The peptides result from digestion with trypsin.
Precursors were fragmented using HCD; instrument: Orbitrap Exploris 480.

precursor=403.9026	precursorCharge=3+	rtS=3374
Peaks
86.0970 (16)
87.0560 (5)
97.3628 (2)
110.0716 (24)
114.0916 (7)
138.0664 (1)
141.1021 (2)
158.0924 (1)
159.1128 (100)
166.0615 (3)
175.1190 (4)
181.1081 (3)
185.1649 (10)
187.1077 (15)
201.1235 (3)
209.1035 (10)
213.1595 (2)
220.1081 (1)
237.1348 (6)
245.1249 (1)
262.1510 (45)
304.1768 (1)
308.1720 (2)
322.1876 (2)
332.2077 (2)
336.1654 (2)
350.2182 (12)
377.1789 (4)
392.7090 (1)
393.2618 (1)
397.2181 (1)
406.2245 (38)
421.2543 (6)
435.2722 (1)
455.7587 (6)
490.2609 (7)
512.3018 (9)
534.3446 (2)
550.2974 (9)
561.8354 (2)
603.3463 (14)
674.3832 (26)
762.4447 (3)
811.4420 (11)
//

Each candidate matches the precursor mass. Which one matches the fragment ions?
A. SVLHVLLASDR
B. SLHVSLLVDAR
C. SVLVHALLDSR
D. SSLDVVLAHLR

Candidate C: SVLVHALLDSR. Compare the matched b and y ions: 7 for A, 3 for B, 12 for C and 2 for D.

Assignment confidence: near certain
Peak labels: 86.0970 is imm. L/I, 110.0716 is imm. H, 158.0924 is y1-NH3, 159.1128 is a2, 175.1190 is y1, 181.1081 is int(HA-CO), 185.1649 is int(VL-CO), 187.1077 is b2, 209.1035 is int(HA), 213.1595 is int(VL), 237.1348 is int(VH), 245.1249 is y2-NH3, 262.1510 is y2, 304.1768 is y8^3, 308.1720 is int(VHA), 322.1876 is int(HAL), 350.2182 is int(LVH), 377.1789 is y3, 397.2181 is y7-H2O^2, 406.2245 is y7^2, 421.2543 is int(LVHA), 435.2722 is int(HALL), 455.7587 is y8^2, 490.2609 is y4, 512.3018 is y9^2, 561.8354 is y10^2, 603.3463 is y5, 674.3832 is y6, 811.4420 is y7